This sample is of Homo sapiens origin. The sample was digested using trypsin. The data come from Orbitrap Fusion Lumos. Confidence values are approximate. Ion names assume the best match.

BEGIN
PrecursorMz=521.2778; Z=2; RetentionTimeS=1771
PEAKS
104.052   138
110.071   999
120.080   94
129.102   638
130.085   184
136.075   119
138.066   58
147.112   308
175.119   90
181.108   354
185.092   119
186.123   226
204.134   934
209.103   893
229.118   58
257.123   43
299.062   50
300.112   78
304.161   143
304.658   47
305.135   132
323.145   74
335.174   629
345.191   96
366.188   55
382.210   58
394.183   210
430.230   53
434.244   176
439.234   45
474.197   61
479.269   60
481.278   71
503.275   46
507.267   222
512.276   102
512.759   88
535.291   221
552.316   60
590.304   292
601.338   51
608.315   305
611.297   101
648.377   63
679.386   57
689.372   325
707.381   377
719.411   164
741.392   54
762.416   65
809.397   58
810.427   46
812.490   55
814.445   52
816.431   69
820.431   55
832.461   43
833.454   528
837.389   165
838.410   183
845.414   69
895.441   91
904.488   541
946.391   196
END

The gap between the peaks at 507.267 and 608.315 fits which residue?
A residue mass of 101.048, that of threonine (T), matches the observed gap of 101.048.

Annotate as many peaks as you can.
104.052 [immonium M], 110.071 [immonium H], 129.102 [y1-H2O], 130.085 [y1-NH3], 147.112 [y1], 181.108 [a2], 186.123 [y2-H2O], 204.134 [y2], 209.103 [b2], 257.123 [internal ANA], 304.658 [b6++], 305.135 [b3-H2O], 323.145 [b3], 335.174 [y3], 345.191 [b7-H2O++], 366.188 [a4], 394.183 [b4], 434.244 [y4], 479.269 [a5], 507.267 [b5], 512.276 [prec-H2O++], 512.759 [prec-NH3++], 535.291 [y5], 590.304 [b6-H2O], 608.315 [b6], 648.377 [y6], 679.386 [a7], 689.372 [b7-H2O], 707.381 [b7], 719.411 [y7], 816.431 [y8-NH3], 833.454 [y8], 895.441 [b9], 904.488 [y9]

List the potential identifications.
{"HANALTVMGK": "99%"}

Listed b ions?
b2, b3, b4, b5, b6, b7 and b9.

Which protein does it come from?
Band 3 anion transport protein (SLC4A1, P02730), residues 734 to 743.

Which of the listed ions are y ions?
y1, y2, y3, y4, y5, y6, y7, y8 and y9.